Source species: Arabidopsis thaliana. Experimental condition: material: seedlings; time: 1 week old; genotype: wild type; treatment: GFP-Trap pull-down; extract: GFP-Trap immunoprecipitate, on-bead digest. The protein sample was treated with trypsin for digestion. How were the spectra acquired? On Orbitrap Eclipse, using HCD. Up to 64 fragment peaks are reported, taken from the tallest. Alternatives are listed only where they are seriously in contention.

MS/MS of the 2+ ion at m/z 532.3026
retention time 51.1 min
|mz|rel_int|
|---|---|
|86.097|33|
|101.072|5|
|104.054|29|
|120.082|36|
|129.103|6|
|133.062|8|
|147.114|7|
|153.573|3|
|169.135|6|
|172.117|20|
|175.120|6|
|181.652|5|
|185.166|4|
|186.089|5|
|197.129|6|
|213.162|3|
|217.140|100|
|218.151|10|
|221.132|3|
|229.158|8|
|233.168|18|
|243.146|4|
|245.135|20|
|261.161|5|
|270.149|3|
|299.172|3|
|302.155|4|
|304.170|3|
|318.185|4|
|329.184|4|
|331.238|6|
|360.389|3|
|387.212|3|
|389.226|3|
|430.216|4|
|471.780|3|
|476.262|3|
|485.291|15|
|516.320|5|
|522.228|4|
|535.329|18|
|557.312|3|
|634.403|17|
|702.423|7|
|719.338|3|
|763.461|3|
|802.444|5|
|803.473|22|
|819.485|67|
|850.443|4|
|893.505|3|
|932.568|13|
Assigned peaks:
y1 147.11
y2 218.15
y3 331.24
y5 535.33
y6 634.40
y8 819.49
y9 932.57
b2 245.14
b3 302.16
b4 430.22
y1-H2O 129.10
y8-NH3 802.44
a2 217.14
internal GQ 186.09
internal FL-CO 233.17
internal FL 261.16
internal LGQ 299.17
internal VGF 304.17
internal GFL 318.19
internal GFLA 389.23
imm. L/I 86.10
imm. Q 101.07
imm. M 104.05
imm. F 120.08
Peptide call: MLGQVGFLAK
Reliability: firm, 99%
Runners-up: none in contention
Matched intensity: 72%; Bond coverage: 8 of 9; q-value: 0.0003; Source protein: Aspartokinase 1, chloroplastic (AK1, Q9LYU8)